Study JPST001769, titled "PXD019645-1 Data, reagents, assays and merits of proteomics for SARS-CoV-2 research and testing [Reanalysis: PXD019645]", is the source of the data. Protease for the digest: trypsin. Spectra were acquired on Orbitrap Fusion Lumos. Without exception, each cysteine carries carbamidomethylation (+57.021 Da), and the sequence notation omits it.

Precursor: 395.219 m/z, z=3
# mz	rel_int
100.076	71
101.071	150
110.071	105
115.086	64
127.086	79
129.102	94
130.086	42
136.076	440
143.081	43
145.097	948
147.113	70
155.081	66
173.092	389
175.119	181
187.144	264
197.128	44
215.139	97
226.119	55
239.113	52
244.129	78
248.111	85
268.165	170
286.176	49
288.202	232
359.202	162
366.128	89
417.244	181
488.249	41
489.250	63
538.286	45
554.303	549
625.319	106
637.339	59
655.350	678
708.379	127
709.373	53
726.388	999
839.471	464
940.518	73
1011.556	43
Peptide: TAATLATHELR (99%)
Modified residues: none
Formula: C50H86N16O17
Calculated mass: 1182.6357 Da
Share of listed intensity explained: 79%
Backbone bonds with an ion: 9 of 10
Measured neutral mass: 1182.635 Da
Ions assigned: 175.119: y1 | 288.202: y2 | 417.244: y3 | 554.303: y4 | 655.350: y5 | 726.388: y6 | 839.471: y7 | 940.518: y8 | 1011.556: y9 | 173.092: b2 | 244.129: b3 | 637.339: y5-H2O | 708.379: y6-H2O | 155.081: b2-H2O | 226.119: b3-H2O | 145.097: a2 | 115.086: internal-AA-CO | 143.081: internal-AA | 187.144: internal-TL-CO | 197.128: internal-TL-H2O | 215.139: internal-TL | 239.113: internal-TH | 268.165: internal-ATL-H2O | 286.176: internal-ATL | 110.071: immonium H